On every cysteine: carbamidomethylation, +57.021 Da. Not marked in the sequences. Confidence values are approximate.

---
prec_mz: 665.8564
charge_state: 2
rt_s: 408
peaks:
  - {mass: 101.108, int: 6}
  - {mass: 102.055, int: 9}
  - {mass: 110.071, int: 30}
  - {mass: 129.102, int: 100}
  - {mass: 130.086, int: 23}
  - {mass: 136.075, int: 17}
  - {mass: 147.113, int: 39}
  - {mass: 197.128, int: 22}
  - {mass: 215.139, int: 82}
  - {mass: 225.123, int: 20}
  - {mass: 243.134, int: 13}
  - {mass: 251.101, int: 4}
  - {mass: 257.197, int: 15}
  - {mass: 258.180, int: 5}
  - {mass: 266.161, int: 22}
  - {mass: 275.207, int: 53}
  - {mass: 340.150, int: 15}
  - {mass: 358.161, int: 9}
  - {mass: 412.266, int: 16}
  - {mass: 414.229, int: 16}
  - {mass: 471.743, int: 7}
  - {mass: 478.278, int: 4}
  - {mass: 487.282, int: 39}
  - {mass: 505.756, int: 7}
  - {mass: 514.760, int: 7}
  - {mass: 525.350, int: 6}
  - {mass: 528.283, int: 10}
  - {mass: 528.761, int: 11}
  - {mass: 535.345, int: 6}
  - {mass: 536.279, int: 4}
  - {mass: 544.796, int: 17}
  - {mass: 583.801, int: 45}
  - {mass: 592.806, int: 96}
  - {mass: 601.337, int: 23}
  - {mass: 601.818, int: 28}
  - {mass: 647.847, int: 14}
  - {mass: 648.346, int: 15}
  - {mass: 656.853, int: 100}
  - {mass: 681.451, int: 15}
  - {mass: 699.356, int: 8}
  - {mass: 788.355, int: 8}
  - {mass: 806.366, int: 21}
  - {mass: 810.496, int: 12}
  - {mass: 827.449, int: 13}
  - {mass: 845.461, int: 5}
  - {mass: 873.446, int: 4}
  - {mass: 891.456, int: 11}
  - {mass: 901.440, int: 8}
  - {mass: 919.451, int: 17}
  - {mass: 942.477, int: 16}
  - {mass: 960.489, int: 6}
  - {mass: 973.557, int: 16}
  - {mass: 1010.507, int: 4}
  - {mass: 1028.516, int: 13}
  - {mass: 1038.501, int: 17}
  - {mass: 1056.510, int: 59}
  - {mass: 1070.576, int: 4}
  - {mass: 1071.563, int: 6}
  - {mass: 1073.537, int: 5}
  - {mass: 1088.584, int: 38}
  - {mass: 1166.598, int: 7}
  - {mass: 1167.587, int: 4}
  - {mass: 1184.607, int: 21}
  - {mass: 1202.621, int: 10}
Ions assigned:
101.11 → immonium K
102.06 → a1
110.07 → immonium H
129.10 → y1-H2O
130.09 → y1-NH3
136.08 → immonium Y
147.11 → y1
215.14 → a2
225.12 → b2-H2O
243.13 → b2
257.20 → y2-H2O
258.18 → y2-NH3
266.16 → int(HK)
275.21 → y2
340.15 → b3-H2O
358.16 → b3
412.27 → y3
478.28 → y7-H2O 2+
487.28 → y7 2+
525.35 → y4
528.76 → b8 2+
535.35 → int(RIHK)
536.28 → y8-NH3 2+
544.80 → y8 2+
583.80 → b9-H2O 2+
592.81 → b9 2+
601.34 → y9 2+
656.85 → prec-H2O 2+
681.45 → y5
788.36 → b6-H2O
806.37 → b6
810.50 → y6
891.46 → a7
901.44 → b7-H2O
919.45 → b7
973.56 → y7
1028.52 → a8
1038.50 → b8-H2O
1056.51 → b8
1070.58 → y8-H2O
1071.56 → y8-NH3
1088.58 → y8
1166.60 → b9-H2O
1167.59 → b9-NH3
1184.61 → b9
Possible peptides:
1) ELDYERIHKK, 0.99
Chemical formula: C59H95N17O18
Monoisotopic mass: 1329.7041 Da
Share of listed intensity explained: 84%
Protein match: UDP-glucose 6-dehydrogenase (UGDH, O60701)
Protein positions: 422-431
Protein's organism: Homo sapiens
Order taken from the database: none

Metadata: Sample source (organism): Homo sapiens. Experimental condition: method: Q Exactive, LC-MS/MS. Proteins were cut into peptides with trypsin. Ions fragmented via HCD.